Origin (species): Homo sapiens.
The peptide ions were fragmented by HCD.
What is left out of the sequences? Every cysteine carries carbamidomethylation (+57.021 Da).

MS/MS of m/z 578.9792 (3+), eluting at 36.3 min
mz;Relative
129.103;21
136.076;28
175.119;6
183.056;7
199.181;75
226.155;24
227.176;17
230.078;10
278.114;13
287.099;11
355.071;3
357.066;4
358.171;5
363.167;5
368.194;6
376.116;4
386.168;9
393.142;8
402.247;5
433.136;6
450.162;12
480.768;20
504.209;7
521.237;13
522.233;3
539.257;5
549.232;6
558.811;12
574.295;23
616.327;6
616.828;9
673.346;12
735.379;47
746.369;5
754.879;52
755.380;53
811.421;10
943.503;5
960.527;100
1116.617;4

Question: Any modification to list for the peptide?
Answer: The answer is no.

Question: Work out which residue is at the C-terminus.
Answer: R, that is, arginine.

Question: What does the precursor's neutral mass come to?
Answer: M = (m/z − 1.00728) × 3 = 1733.916 Da.

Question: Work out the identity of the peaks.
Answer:
| m/z | ion |
|---|---|
| 136.076 | Imm-Y |
| 175.119 | y1+ |
| 199.181 | a2+ |
| 226.155 | int. PK |
| 227.176 | b2+ |
| 230.078 | int. ND |
| 278.114 | int. YN |
| 287.099 | int. NDG |
| 368.194 | y6++ |
| 386.168 | int. NDGV |
| 393.142 | int. YND |
| 450.162 | int. YNDG |
| 480.768 | y8++ |
| 522.233 | y4-NH3+ |
| 539.257 | y4+ |
| 558.811 | y10++ |
| 616.327 | y11++ |
| 673.346 | y12++ |
| 735.379 | y6+ |
| 746.369 | y13-NH3++ |
| 754.879 | y13++ |
| 755.380 | y13++ isotope |
| 811.421 | y14++ |
| 943.503 | y8-NH3+ |
| 960.527 | y8+ |
| 1116.617 | y10+ |

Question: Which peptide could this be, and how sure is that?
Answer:
  LIYNDGVPKPVNYSR (confidence 0.99)

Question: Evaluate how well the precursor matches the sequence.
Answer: Theory gives m/z 578.9773; the error is then +3.3 ppm.

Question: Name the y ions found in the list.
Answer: y1, y4, y6, y8, y10, y11, y12, y13 and y14.

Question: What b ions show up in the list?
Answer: b2.

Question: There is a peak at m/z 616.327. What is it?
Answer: Ion y11++ is the peak at m/z 616.327: the last 11 residues (DGVPKPVNYSR), charge 2+.